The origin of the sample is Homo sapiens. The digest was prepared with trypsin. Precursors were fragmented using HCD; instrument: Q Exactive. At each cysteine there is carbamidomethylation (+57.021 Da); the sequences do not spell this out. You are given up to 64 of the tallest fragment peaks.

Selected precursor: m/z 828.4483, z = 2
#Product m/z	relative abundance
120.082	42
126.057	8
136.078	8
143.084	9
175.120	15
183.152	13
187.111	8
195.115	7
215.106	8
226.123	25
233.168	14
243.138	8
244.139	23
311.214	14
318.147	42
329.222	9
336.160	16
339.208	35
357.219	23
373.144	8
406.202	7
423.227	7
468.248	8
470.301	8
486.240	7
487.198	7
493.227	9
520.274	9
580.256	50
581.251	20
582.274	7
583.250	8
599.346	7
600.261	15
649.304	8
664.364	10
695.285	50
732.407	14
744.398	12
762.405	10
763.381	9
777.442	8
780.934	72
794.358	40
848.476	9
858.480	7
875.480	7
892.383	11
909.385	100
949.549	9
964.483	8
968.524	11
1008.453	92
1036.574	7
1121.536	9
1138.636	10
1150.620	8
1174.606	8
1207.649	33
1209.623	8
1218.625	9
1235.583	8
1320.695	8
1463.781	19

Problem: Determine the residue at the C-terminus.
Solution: It is lysine (K).

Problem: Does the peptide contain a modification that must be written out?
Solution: Nope.

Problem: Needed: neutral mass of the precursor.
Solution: 1654.882 Da, i.e. (m/z − 1.00728) × 2.

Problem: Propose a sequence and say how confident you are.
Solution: STFIGNSTAIQELFK
P(correct): 0.98
Lower-ranked matches: -

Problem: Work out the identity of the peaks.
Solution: 664.364 (y5), 777.442 (y6), 848.476 (y7), 949.549 (y8), 1036.574 (y9), 1150.620 (y10), 1207.649 (y11), 1320.695 (y12), 336.160 (b3), 318.147 (b3-H2O), 120.082 (F immonium)

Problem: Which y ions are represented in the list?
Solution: y5, y6, y7, y8, y9, y10, y11 and y12.

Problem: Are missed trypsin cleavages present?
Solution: There are none.

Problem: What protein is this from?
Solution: Tubulin beta-3 chain (TUBB3, Q13509), residues 365 to 379; number of other genes with the same peptide: 1.